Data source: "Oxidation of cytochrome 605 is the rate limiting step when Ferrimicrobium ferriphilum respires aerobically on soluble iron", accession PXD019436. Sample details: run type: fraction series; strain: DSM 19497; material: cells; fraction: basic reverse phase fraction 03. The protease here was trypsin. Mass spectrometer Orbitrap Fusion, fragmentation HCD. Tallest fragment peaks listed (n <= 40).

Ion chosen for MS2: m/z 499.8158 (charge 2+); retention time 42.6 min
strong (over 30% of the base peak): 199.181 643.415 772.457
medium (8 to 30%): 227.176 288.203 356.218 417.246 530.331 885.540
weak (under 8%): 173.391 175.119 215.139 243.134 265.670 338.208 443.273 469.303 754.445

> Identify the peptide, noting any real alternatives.
LLQ[Deamidated]LLELR, 99%

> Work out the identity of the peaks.
y1 175.119
a2 199.181
internal-LQ[Deamidated]-CO 215.139
b2 227.176
internal-LQ[Deamidated] 243.134
y4++ 265.670
y2 288.203
b3-H2O 338.208
b3 356.218
y3 417.246
y7++ 443.273
b4 469.303
y4 530.331
y5 643.415
y6-H2O 754.445
y6 772.457
y7 885.540

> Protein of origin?
Small ribosomal subunit protein uS4 (rpsD, A0A0D8FYR5), residues 93 to 100.